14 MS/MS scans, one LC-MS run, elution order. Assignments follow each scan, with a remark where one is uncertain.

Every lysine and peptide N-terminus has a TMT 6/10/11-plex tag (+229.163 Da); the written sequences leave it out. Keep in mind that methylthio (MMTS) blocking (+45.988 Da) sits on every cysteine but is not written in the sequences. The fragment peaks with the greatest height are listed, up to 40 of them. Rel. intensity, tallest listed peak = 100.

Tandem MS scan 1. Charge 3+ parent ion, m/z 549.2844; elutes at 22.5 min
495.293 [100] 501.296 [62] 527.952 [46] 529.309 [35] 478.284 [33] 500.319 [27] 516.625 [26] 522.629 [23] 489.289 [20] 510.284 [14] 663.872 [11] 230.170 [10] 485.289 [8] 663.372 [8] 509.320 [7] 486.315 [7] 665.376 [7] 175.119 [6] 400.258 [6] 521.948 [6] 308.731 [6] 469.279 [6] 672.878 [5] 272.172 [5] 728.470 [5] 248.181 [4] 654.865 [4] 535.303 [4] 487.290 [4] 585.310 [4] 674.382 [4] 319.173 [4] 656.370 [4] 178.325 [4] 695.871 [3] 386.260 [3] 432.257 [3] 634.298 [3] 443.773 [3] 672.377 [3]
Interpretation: M[+15.9949]KESS[+79.9663]PLGSR, very likely, 85% / M[+15.9949]KES[+79.9663]SPLGSR, long shot, 5%
Too few site-determining ions to place the modification firmly.
Measured neutral mass: 1644.831 Da
Annotated peaks for the leading candidate:
495.293 [100](none) 501.296 [62](none) 527.952 [46](precursor-CH4SO³⁺) 529.309 [35](y5) 478.284 [33](none) 500.319 [27](none) 516.625 [26](precursor-H3PO4³⁺) 522.629 [23](none) 489.289 [20](none) 510.284 [14](b5-H3PO4²⁺) 663.872 [11](none) 230.170 [10](cleaved tag) 485.289 [8](none) 663.372 [8](none) 509.320 [7](none) 486.315 [7](none) 665.376 [7](none) 175.119 [6](y1) 400.258 [6](none) 521.948 [6](none) 308.731 [6](none) 469.279 [6](none) 672.878 [5](none) 272.172 [5](none) 728.470 [5](none) 248.181 [4](none) 654.865 [4](none) 535.303 [4](none) 487.290 [4](none) 585.310 [4](none) 674.382 [4](none) 319.173 [4](y3) 656.370 [4](none) 178.325 [4](none) 695.871 [3](none) 386.260 [3](none) 432.257 [3](y4) 634.298 [3](none) 443.773 [3](none) 672.377 [3](none)

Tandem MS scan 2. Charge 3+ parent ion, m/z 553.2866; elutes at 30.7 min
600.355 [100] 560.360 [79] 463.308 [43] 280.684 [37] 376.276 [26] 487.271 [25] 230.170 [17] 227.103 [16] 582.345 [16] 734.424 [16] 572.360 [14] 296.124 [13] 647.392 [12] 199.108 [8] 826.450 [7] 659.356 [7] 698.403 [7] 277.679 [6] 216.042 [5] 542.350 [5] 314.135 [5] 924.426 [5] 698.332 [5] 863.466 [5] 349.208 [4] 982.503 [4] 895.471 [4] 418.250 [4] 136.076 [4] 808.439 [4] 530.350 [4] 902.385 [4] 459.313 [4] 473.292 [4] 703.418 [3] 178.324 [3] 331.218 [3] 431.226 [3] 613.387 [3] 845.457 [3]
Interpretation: TSS[+79.9663]LPESSPSK, very likely, 95%
Measured neutral mass: 1656.838 Da
Annotated peaks:
600.355 [100](b4-H3PO4) 560.360 [79](y3) 463.308 [43](y2) 280.684 [37](y3²⁺) 376.276 [26](y1) 487.271 [25](b3-H3PO4) 230.170 [17](cleaved tag) 227.103 [16](internal PE) 582.345 [16](none) 734.424 [16](y5) 572.360 [14](none) 296.124 [13](internal PES-H2O) 647.392 [12](y4) 199.108 [8](internal PE-CO) 826.450 [7](b6-H3PO4) 659.356 [7](none) 698.403 [7](none) 277.679 [6](none) 216.042 [5](none) 542.350 [5](y3-H2O) 314.135 [5](internal PES) 924.426 [5](b6) 698.332 [5](b4) 863.466 [5](y6) 349.208 [4](none) 982.503 [4](none) 895.471 [4](none) 418.250 [4](b2) 136.076 [4](none) 808.439 [4](none) 530.350 [4](none) 902.385 [4](none) 459.313 [4](none) 473.292 [4](none) 703.418 [3](none) 178.324 [3](none) 331.218 [3](b1) 431.226 [3](none) 613.387 [3](none) 845.457 [3](y6-H2O)

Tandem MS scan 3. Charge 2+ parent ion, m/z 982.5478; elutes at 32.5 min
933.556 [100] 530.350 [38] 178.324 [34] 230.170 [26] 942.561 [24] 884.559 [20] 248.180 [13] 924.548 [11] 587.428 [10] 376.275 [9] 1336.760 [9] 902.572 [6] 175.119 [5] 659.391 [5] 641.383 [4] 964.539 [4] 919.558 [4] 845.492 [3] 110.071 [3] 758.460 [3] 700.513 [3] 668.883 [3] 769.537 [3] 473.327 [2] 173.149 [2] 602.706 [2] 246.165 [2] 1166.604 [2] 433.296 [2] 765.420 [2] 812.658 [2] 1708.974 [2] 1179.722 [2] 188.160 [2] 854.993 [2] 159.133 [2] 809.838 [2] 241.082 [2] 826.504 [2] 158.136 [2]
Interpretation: KLS[+79.9663]DHSVEPGK, likely, 70% / KLSDHS[+79.9663]VEPGK, long shot, 30%
Too few site-determining ions to place the modification firmly.
Measured neutral mass: 1963.081 Da
Annotated peaks for the leading candidate:
933.556 [100](precursor-H3PO4²⁺) 530.350 [38](y3) 178.324 [34](none) 230.170 [26](cleaved tag) 942.561 [24](none) 884.559 [20](b4-H3PO4) 248.180 [13](none) 924.548 [11](none) 587.428 [10](b1) 376.275 [9](y1) 1336.760 [9](b8-H3PO4) 902.572 [6](none) 175.119 [5](none) 659.391 [5](y4) 641.383 [4](y4-H2O) 964.539 [4](none) 919.558 [4](none) 845.492 [3](y6) 110.071 [3](imm. H) 758.460 [3](y5) 700.513 [3](b2) 668.883 [3](b8-H3PO4²⁺) 769.537 [3](b3-H3PO4) 473.327 [2](none) 173.149 [2](none) 602.706 [2](none) 246.165 [2](none) 1166.604 [2](y9-H3PO4) 433.296 [2](y2) 765.420 [2](none) 812.658 [2](none) 1708.974 [2](none) 1179.722 [2](none) 188.160 [2](none) 854.993 [2](none) 159.133 [2](none) 809.838 [2](none) 241.082 [2](none) 826.504 [2](none) 158.136 [2](none)

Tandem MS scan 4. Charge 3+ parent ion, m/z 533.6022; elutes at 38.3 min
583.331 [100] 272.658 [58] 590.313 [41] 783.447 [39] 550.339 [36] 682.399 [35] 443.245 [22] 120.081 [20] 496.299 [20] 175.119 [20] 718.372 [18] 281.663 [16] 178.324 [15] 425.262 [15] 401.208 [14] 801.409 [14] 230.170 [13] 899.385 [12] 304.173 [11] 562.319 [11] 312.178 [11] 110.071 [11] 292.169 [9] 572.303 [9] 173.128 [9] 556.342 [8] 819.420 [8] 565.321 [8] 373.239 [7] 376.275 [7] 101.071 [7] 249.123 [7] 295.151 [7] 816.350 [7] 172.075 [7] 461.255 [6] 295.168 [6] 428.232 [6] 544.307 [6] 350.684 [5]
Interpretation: GSS[+79.9663]FQTVSALHR, likely, 65% / GS[+79.9663]SFQTVSALHR, long shot, 30%
Too few site-determining ions to place the modification firmly.
Measured neutral mass: 1597.785 Da
Annotated peaks for the leading candidate:
583.331 [100](y5) 272.658 [58](none) 590.313 [41](b4-H3PO4) 783.447 [39](y7) 550.339 [36](none) 682.399 [35](y6) 443.245 [22](b3-H3PO4) 120.081 [20](imm. F) 496.299 [20](y4) 175.119 [20](y1) 718.372 [18](b5-H3PO4) 281.663 [16](none) 178.324 [15](none) 425.262 [15](y3) 401.208 [14](none) 801.409 [14](none) 230.170 [13](cleaved tag) 899.385 [12](b6-H2O) 304.173 [11](none) 562.319 [11](none) 312.178 [11](y2) 110.071 [11](imm. H) 292.169 [9](y5²⁺) 572.303 [9](none) 173.128 [9](none) 556.342 [8](none) 819.420 [8](b6-H3PO4) 565.321 [8](y5-H2O) 373.239 [7](none) 376.275 [7](none) 101.071 [7](imm. Q) 249.123 [7](none) 295.151 [7](y2-NH3) 816.350 [7](b5) 172.075 [7](none) 461.255 [6](none) 295.168 [6](none) 428.232 [6](none) 544.307 [6](none) 350.684 [5](none)

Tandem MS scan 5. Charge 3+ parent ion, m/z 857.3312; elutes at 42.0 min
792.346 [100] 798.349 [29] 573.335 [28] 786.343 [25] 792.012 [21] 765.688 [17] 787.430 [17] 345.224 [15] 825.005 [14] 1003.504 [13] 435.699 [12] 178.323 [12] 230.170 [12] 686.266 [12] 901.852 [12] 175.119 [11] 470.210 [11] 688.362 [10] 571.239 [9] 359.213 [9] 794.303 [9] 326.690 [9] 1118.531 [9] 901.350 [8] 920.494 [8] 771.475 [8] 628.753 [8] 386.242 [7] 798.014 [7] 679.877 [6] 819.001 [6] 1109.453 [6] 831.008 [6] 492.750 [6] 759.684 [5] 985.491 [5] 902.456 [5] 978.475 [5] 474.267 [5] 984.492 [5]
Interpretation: EHRCS[+79.9663]SS[+79.9663]DDDTDVDVEGLR, toss-up, 55% / EHRCS[+79.9663]S[+79.9663]SDDDTDVDVEGLR, long shot, 35% / EHRCSS[+79.9663]S[+79.9663]DDDTDVDVEGLR, long shot, 5%
Too few site-determining ions to place the modification firmly.
Measured neutral mass: 2568.972 Da
Annotated peaks for the leading candidate:
792.346 [100](none) 798.349 [29](none) 573.335 [28](y5) 786.343 [25](none) 792.012 [21](none) 765.688 [17](none) 787.430 [17](y7) 345.224 [15](y3) 825.005 [14](none) 1003.504 [13](y9) 435.699 [12](b5-H3PO4²⁺) 178.323 [12](none) 230.170 [12](cleaved tag) 686.266 [12](none) 901.852 [12](none) 175.119 [11](y1) 470.210 [11](none) 688.362 [10](y6) 571.239 [9](none) 359.213 [9](b1) 794.303 [9](none) 326.690 [9](b3²⁺) 1118.531 [9](y10) 901.350 [8](none) 920.494 [8](none) 771.475 [8](none) 628.753 [8](none) 386.242 [7](none) 798.014 [7](none) 679.877 [6](none) 819.001 [6](none) 1109.453 [6](none) 831.008 [6](none) 492.750 [6](none) 759.684 [5](none) 985.491 [5](y9-H2O) 902.456 [5](y8) 978.475 [5](none) 474.267 [5](y4) 984.492 [5](none)

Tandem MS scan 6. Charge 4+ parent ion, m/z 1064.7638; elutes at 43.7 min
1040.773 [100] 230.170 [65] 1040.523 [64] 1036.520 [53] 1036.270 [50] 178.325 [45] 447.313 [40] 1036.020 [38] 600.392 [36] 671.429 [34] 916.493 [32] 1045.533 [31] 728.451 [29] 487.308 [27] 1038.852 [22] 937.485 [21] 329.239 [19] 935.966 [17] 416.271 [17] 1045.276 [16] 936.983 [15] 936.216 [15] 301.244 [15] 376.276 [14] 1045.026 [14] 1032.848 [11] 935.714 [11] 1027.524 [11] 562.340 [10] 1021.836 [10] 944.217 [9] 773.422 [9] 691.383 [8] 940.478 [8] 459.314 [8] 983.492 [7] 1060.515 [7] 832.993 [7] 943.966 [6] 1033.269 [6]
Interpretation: VSALAGPS[+79.9663]SDDENEEESKPEKEDEPQEDAK, long shot, 35% / VSALAGPSS[+79.9663]DDENEEESKPEKEDEPQEDAK, long shot, 30% / VSALAGPSSDDENEEES[+79.9663]KPEKEDEPQEDAK, long shot, 20%
Too few site-determining ions to place the modification firmly.
Measured neutral mass: 4255.026 Da
Annotated peaks for the leading candidate:
1040.773 [100](none) 230.170 [65](cleaved tag) 1040.523 [64](none) 1036.520 [53](none) 1036.270 [50](none) 178.325 [45](none) 447.313 [40](y2) 1036.020 [38](none) 600.392 [36](b4) 671.429 [34](b5) 916.493 [32](y6) 1045.533 [31](y7) 728.451 [29](b6) 487.308 [27](b3) 1038.852 [22](none) 937.485 [21](y12²⁺ isotope) 329.239 [19](b1) 935.966 [17](none) 416.271 [17](b2) 1045.276 [16](none) 936.983 [15](y12²⁺) 936.216 [15](none) 301.244 [15](a1) 376.276 [14](y1) 1045.026 [14](none) 1032.848 [11](none) 935.714 [11](none) 1027.524 [11](y7-H2O) 562.340 [10](y3) 1021.836 [10](none) 944.217 [9](none) 773.422 [9](none) 691.383 [8](y4) 940.478 [8](none) 459.314 [8](a3) 983.492 [7](none) 1060.515 [7](precursor-NH3⁴⁺) 832.993 [7](none) 943.966 [6](none) 1033.269 [6](none)

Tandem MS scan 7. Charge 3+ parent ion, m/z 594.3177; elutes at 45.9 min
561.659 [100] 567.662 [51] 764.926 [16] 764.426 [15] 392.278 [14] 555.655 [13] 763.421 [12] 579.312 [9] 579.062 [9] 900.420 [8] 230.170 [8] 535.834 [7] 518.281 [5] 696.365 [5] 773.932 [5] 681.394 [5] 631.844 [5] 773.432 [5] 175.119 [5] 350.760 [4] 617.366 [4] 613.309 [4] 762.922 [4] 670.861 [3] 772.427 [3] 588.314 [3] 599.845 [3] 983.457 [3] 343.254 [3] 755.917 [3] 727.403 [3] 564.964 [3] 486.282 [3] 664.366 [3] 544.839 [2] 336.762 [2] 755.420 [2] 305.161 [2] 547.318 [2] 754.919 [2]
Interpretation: LKT[+79.9663]GTEYQFR, near certain, 98%
Measured neutral mass: 1779.931 Da
Annotated peaks:
561.659 [100](precursor-H3PO4³⁺) 567.662 [51](none) 764.926 [16](none) 764.426 [15](none) 392.278 [14](b3-H3PO4²⁺) 555.655 [13](none) 763.421 [12](none) 579.312 [9](none) 579.062 [9](none) 900.420 [8](y7) 230.170 [8](cleaved tag) 535.834 [7](b6-H3PO4²⁺) 518.281 [5](none) 696.365 [5](none) 773.932 [5](none) 681.394 [5](b8-H3PO4²⁺) 631.844 [5](none) 773.432 [5](none) 175.119 [5](y1) 350.760 [4](b2²⁺) 617.366 [4](b7-H3PO4²⁺) 613.309 [4](y4) 762.922 [4](none) 670.861 [3](y9-H3PO4²⁺) 772.427 [3](none) 588.314 [3](precursor-H2O³⁺) 599.845 [3](none) 983.457 [3](y8-H3PO4) 343.254 [3](b1) 755.917 [3](none) 727.403 [3](none) 564.964 [3](none) 486.282 [3](none) 664.366 [3](none) 544.839 [2](none) 336.762 [2](none) 755.420 [2](none) 305.161 [2](y2-NH3) 547.318 [2](none) 754.919 [2](none)

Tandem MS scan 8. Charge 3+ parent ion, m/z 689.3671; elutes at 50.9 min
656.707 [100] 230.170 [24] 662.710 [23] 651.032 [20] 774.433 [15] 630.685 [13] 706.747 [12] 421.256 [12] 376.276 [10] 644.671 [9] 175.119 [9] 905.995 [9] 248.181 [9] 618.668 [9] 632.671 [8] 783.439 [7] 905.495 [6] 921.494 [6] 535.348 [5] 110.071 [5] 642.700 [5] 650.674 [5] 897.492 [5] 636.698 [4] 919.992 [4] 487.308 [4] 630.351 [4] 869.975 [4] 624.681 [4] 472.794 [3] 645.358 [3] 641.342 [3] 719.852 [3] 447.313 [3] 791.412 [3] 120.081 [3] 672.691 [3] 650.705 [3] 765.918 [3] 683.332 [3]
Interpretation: ASVRKS[+79.9663]FSEDVFR, likely, 75% / ASVRKSFS[+79.9663]EDVFR, long shot, 10% / AS[+79.9663]VRKSFSEDVFR, long shot, 5%
Too few site-determining ions to place the modification firmly.
Measured neutral mass: 2065.079 Da
Annotated peaks for the leading candidate:
656.707 [100](precursor-H3PO4³⁺) 230.170 [24](cleaved tag) 662.710 [23](none) 651.032 [20](none) 774.433 [15](b10-H3PO4²⁺) 630.685 [13](none) 706.747 [12](none) 421.256 [12](y3) 376.276 [10](none) 644.671 [9](none) 175.119 [9](y1) 905.995 [9](none) 248.181 [9](none) 618.668 [9](none) 632.671 [8](none) 783.439 [7](none) 905.495 [6](none) 921.494 [6](none) 535.348 [5](b6-H3PO4²⁺) 110.071 [5](none) 642.700 [5](none) 650.674 [5](none) 897.492 [5](b12-H3PO4²⁺) 636.698 [4](none) 919.992 [4](none) 487.308 [4](b3) 630.351 [4](none) 869.975 [4](none) 624.681 [4](none) 472.794 [3](none) 645.358 [3](none) 641.342 [3](none) 719.852 [3](none) 447.313 [3](none) 791.412 [3](none) 120.081 [3](imm. F) 672.691 [3](none) 650.705 [3](none) 765.918 [3](b9²⁺) 683.332 [3](none)

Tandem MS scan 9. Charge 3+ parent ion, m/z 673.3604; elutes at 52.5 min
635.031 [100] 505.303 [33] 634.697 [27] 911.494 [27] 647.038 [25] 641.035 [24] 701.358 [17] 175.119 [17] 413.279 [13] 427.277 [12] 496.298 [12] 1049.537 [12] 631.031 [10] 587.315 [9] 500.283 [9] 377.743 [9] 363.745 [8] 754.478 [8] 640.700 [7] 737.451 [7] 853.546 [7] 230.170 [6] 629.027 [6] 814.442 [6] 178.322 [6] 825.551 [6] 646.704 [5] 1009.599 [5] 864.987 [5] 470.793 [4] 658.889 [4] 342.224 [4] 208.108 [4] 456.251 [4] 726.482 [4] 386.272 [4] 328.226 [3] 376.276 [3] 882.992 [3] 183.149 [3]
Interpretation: RIPSAVSS[+79.9663]PLNSPLDR, near certain, 98%
Measured neutral mass: 2017.059 Da
Annotated peaks:
635.031 [100](none) 505.303 [33](b8-H3PO4²⁺) 634.697 [27](none) 911.494 [27](y8) 647.038 [25](none) 641.035 [24](none) 701.358 [17](y6) 175.119 [17](y1) 413.279 [13](none) 427.277 [12](b6²⁺) 496.298 [12](none) 1049.537 [12](none) 631.031 [10](none) 587.315 [9](y5) 500.283 [9](y4) 377.743 [9](b5²⁺) 363.745 [8](none) 754.478 [8](b5) 640.700 [7](precursor-H3PO4³⁺) 737.451 [7](b5-NH3) 853.546 [7](b6) 230.170 [6](cleaved tag) 629.027 [6](none) 814.442 [6](y7) 178.322 [6](none) 825.551 [6](a6) 646.704 [5](none) 1009.599 [5](b8-H3PO4) 864.987 [5](none) 470.793 [4](b7²⁺) 658.889 [4](none) 342.224 [4](b4²⁺) 208.108 [4](none) 456.251 [4](y8²⁺) 726.482 [4](a5) 386.272 [4](b1) 328.226 [3](none) 376.276 [3](none) 882.992 [3](none) 183.149 [3](none)

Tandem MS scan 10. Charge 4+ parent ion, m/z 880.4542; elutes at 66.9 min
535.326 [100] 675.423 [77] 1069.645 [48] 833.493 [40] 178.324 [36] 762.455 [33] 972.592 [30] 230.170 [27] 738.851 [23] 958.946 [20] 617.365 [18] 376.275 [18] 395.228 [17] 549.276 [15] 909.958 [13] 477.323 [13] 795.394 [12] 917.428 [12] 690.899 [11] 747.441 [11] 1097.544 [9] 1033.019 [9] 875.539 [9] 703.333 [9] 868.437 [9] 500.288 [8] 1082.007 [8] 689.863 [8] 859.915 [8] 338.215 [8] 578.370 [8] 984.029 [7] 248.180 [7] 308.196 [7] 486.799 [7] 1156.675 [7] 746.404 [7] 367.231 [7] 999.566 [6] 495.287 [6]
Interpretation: HQVRT[+79.9663]PS[+79.9663]PLALEDTVELSSPPLSPTTK, near certain, 99%
Measured neutral mass: 3517.788 Da
Annotated peaks:
535.326 [100](y8²⁺) 675.423 [77](y4) 1069.645 [48](y8) 833.493 [40](b5-H3PO4) 178.324 [36](none) 762.455 [33](y5) 972.592 [30](y7) 230.170 [27](cleaved tag) 738.851 [23](b10²⁺) 958.946 [20](b14-H2O²⁺) 617.365 [18](none) 376.275 [18](y1) 395.228 [17](internal SPPL) 549.276 [15](b7-H3PO4²⁺) 909.958 [13](none) 477.323 [13](y2) 795.394 [12](b11²⁺) 917.428 [12](b13²⁺) 690.899 [11](none) 747.441 [11](none) 1097.544 [9](b7-H3PO4) 1033.019 [9](b16-H3PO4²⁺) 875.539 [9](y6) 703.333 [9](b9²⁺) 868.437 [9](b13-H3PO4²⁺) 500.288 [8](none) 1082.007 [8](b16²⁺) 689.863 [8](b10-H3PO4²⁺) 859.915 [8](b12²⁺) 338.215 [8](y4²⁺) 578.370 [8](y3) 984.029 [7](none) 248.180 [7](none) 308.196 [7](internal PPL) 486.799 [7](y7²⁺) 1156.675 [7](y9) 746.404 [7](b11-H3PO4²⁺) 367.231 [7](b1) 999.566 [6](none) 495.287 [6](b2)

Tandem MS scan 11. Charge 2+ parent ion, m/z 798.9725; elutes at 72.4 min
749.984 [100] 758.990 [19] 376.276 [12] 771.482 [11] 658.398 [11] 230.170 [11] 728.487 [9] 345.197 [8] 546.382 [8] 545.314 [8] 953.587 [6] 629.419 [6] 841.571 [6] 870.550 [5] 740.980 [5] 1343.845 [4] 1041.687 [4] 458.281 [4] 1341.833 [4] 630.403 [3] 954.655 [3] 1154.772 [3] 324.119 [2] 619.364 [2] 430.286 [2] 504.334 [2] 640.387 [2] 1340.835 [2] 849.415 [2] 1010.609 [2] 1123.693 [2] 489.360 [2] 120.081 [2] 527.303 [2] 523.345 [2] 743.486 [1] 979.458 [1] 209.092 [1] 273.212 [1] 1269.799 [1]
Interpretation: DLSLIVT[+79.9663]GLK, near certain, 99%
Measured neutral mass: 1595.930 Da
Annotated peaks:
749.984 [100](precursor-H3PO4²⁺) 758.990 [19](none) 376.276 [12](y1) 771.482 [11](b5) 658.398 [11](b4) 230.170 [11](cleaved tag) 728.487 [9](y5-H3PO4) 345.197 [8](b1) 546.382 [8](y3) 545.314 [8](b3) 953.587 [6](b7-H3PO4) 629.419 [6](y4-H3PO4) 841.571 [6](y6-H3PO4) 870.550 [5](b6) 740.980 [5](none) 1343.845 [4](none) 1041.687 [4](y8-H3PO4) 458.281 [4](b2) 1341.833 [4](none) 630.403 [3](a4) 954.655 [3](y7-H3PO4) 1154.772 [3](y9-H3PO4) 324.119 [2](none) 619.364 [2](none) 430.286 [2](a2) 504.334 [2](none) 640.387 [2](b4-H2O) 1340.835 [2](none) 849.415 [2](none) 1010.609 [2](b8-H3PO4) 1123.693 [2](b9-H3PO4) 489.360 [2](y2) 120.081 [2](none) 527.303 [2](b3-H2O) 523.345 [2](none) 743.486 [1](a5) 979.458 [1](none) 209.092 [1](none) 273.212 [1](none) 1269.799 [1](none)

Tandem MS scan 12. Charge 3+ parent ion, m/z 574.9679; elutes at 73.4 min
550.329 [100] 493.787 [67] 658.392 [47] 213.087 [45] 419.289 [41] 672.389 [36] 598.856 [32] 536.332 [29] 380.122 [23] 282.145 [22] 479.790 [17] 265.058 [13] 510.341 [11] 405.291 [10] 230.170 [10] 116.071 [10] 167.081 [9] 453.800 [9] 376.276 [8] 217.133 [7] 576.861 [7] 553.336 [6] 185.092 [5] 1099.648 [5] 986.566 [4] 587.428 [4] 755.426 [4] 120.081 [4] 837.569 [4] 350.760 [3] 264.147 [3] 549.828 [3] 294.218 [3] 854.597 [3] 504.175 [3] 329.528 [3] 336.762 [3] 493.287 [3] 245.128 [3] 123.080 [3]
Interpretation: KLHCLPFPS[+79.9663]P, near certain, 99%
Measured neutral mass: 1721.882 Da
Annotated peaks:
550.329 [100](b5²⁺) 493.787 [67](b4²⁺) 658.392 [47](none) 213.087 [45](none) 419.289 [41](b3²⁺) 672.389 [36](b7²⁺) 598.856 [32](b6²⁺) 536.332 [29](none) 380.122 [23](y3) 282.145 [22](y3-H3PO4) 479.790 [17](none) 265.058 [13](y2-H2O) 510.341 [11](none) 405.291 [10](none) 230.170 [10](cleaved tag) 116.071 [10](y1) 167.081 [9](none) 453.800 [9](none) 376.276 [8](none) 217.133 [7](internal PF-CO) 576.861 [7](none) 553.336 [6](none) 185.092 [5](y2-H3PO4) 1099.648 [5](b5) 986.566 [4](b4) 587.428 [4](b1) 755.426 [4](b9-H3PO4²⁺) 120.081 [4](imm. F) 837.569 [4](b3) 350.760 [3](b2²⁺) 264.147 [3](none) 549.828 [3](none) 294.218 [3](b1²⁺) 854.597 [3](none) 504.175 [3](none) 329.528 [3](none) 336.762 [3](none) 493.287 [3](none) 245.128 [3](internal PF) 123.080 [3](none)

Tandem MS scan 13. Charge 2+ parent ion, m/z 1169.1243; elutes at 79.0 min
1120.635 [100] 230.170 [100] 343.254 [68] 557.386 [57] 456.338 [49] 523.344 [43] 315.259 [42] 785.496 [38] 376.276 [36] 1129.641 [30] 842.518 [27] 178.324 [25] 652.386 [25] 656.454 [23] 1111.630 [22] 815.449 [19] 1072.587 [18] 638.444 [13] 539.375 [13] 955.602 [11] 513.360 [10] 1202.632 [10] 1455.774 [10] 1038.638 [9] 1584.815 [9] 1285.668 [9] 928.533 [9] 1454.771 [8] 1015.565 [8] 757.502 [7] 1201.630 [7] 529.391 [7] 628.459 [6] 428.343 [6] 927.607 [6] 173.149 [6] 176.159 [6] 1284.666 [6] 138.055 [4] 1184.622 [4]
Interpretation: ILTVEGLT[+79.9663]EGSLYEFK, near certain, 99%
Measured neutral mass: 2336.234 Da
Annotated peaks:
1120.635 [100](none) 230.170 [100](cleaved tag) 343.254 [68](b1) 557.386 [57](b3) 456.338 [49](b2) 523.344 [43](y2) 315.259 [42](a1) 785.496 [38](b5) 376.276 [36](y1) 1129.641 [30](none) 842.518 [27](b6) 178.324 [25](none) 652.386 [25](y3) 656.454 [23](b4) 1111.630 [22](none) 815.449 [19](y4) 1072.587 [18](y7) 638.444 [13](b4-H2O) 539.375 [13](b3-H2O) 955.602 [11](b7) 513.360 [10](none) 1202.632 [10](y8 isotope) 1455.774 [10](y11-H3PO4 isotope) 1038.638 [9](b8-H3PO4) 1584.815 [9](none) 1285.668 [9](y9-H3PO4 isotope) 928.533 [9](y5) 1454.771 [8](y11-H3PO4) 1015.565 [8](y6) 757.502 [7](a5) 1201.630 [7](y8) 529.391 [7](a3) 628.459 [6](a4) 428.343 [6](a2) 927.607 [6](a7) 173.149 [6](none) 176.159 [6](none) 1284.666 [6](y9-H3PO4) 138.055 [4](none) 1184.622 [4](none)

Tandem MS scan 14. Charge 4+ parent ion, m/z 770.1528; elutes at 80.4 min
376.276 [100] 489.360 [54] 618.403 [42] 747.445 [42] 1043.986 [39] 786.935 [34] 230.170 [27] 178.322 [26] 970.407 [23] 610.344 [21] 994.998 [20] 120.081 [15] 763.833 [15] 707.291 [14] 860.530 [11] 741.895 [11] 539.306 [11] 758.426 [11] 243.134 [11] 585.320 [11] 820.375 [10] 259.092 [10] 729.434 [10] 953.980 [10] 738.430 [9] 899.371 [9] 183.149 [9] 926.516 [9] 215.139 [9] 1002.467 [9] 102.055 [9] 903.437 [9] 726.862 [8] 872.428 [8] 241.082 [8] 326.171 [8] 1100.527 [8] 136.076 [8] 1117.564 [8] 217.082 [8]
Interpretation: SQS[+79.9663]ASEAPLSQQHTLETLLEEIK, toss-up, 45% / S[+79.9663]QSASEAPLSQQHTLETLLEEIK, long shot, 25% / SQSAS[+79.9663]EAPLSQQHTLETLLEEIK, long shot, 20%
Too few site-determining ions to place the modification firmly.
Measured neutral mass: 3076.582 Da
Annotated peaks for the leading candidate:
376.276 [100](y1) 489.360 [54](y2) 618.403 [42](y3) 747.445 [42](y4) 1043.986 [39](b17-H2O²⁺) 786.935 [34](none) 230.170 [27](cleaved tag) 178.322 [26](none) 970.407 [23](b7) 610.344 [21](none) 994.998 [20](none) 120.081 [15](none) 763.833 [15](none) 707.291 [14](none) 860.530 [11](y5) 741.895 [11](none) 539.306 [11](none) 758.426 [11](none) 243.134 [11](internal LE) 585.320 [11](b4-H3PO4) 820.375 [10](none) 259.092 [10](internal EE) 729.434 [10](y4-H2O) 953.980 [10](none) 738.430 [9](none) 899.371 [9](b6) 183.149 [9](none) 926.516 [9](none) 215.139 [9](internal TL) 1002.467 [9](b16²⁺) 102.055 [9](imm. E) 903.437 [9](none) 726.862 [8](none) 872.428 [8](b7-H3PO4) 241.082 [8](internal EE-H2O) 326.171 [8](none) 1100.527 [8](b18-H2O²⁺) 136.076 [8](none) 1117.564 [8](none) 217.082 [8](internal SE)

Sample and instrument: Sampled organism(s): Mus musculus. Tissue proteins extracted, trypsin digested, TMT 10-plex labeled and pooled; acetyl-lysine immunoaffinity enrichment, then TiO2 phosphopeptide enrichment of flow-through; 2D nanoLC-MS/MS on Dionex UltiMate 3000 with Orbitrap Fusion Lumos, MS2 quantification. Experimental condition: strain: C57BL/6J; material: quadriceps muscle; extract: TiO2 phosphopeptide enrichment (acetyl-lysine flow-through); sex: male; mixed groups: young, aged, aged + Corylin, pooled reference. Proteolysis was carried out with trypsin. For these measurements the instrument was Orbitrap Fusion Lumos.